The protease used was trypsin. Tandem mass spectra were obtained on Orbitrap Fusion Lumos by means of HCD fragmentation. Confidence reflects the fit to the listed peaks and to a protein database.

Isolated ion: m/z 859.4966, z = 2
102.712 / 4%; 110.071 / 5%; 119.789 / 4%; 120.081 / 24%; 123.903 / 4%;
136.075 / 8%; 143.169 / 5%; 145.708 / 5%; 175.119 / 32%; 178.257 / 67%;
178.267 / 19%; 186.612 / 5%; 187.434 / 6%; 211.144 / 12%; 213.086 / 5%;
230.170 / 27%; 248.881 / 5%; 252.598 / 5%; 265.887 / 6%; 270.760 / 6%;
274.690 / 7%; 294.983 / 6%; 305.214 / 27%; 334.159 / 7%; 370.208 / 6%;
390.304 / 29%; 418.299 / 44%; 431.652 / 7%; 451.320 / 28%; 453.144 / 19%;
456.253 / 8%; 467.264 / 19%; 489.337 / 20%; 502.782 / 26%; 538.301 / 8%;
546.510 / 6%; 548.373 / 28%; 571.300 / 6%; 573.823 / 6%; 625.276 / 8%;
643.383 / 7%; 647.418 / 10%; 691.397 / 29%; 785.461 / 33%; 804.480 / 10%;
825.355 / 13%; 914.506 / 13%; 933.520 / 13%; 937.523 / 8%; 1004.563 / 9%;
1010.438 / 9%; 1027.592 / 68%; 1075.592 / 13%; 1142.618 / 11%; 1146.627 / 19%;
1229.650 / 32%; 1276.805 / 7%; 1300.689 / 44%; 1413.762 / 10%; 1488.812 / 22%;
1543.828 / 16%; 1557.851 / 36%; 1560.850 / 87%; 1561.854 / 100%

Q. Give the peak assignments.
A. 175.119 [y1 +R], 643.383 [y6], 785.461 [y8 +AA], 914.506 [y9 +E], 1027.592 [y10 +I], 1142.618 [y11 +D], 1229.650 [y12 +S], 1300.689 [y13 +A], 418.299 [b1 +[TMTpro]-L], 489.337 [b2 +A], 691.397 [b4 +SD], 804.480 [b5 +I], 933.520 [b6 +E], 1004.563 [b7 +A], 1075.592 [b8 +A], 1146.627 [b9 +A], 456.253 [y4-NH3], 390.304 [a1], 548.373 [a3], 370.208 [int AAVQ], 305.214 [cleaved tag]

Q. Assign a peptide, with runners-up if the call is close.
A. [TMTpro]-LASDIEAAAVQAVR (0.99)

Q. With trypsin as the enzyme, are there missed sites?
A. Missed sites: 0.

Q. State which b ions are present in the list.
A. b1, b2, b4, b5, b6, b7, b8 and b9.

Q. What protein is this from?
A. GDH/6PGL endoplasmic bifunctional protein (H6pd, Q8CFX1), residues 565 to 578.